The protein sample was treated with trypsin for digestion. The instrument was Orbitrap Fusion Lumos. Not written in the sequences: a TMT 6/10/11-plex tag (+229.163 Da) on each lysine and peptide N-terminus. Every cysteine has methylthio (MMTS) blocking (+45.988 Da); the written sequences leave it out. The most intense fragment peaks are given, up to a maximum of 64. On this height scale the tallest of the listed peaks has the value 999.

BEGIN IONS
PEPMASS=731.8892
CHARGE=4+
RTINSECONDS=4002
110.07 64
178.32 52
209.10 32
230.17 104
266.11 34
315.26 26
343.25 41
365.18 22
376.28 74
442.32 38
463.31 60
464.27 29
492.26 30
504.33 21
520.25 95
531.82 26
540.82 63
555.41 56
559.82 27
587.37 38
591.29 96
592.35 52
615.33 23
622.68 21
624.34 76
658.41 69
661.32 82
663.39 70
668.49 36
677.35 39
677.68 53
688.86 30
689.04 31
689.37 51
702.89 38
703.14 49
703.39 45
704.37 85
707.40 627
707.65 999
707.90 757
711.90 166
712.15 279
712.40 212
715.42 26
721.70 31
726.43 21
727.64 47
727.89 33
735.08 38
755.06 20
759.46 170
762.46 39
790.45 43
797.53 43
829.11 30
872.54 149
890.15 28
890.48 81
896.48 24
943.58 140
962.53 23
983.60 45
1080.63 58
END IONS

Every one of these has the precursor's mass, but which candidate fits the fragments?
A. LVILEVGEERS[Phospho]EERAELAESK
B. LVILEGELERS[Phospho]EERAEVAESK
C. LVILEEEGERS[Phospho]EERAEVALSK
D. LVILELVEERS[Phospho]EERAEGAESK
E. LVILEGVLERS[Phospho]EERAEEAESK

LVILEGELERS[Phospho]EERAEVAESK, candidate B.

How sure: almost certain, 99%
Interpreted peaks: 230.17 cleaved tag, 315.26 a1+, 343.25 b1+, 376.28 y1+, 442.32 b2+, 463.31 y2+, 555.41 b3+, 559.82 y8++, 592.35 y3+, 624.34 y9++, 663.39 y4+, 668.49 b4+, 688.86 y10++, 707.40 prec-H3PO4++++, 707.65 prec-H3PO4++++ M+1, 707.90 prec-H3PO4++++ M+2, 721.70 b16+++, 727.64 prec-NH3++++, 727.89 prec-NH3++++ M+1, 762.46 y5+, 790.45 b12-H3PO4++, 797.53 b5+, 962.53 y7+, 983.60 b7+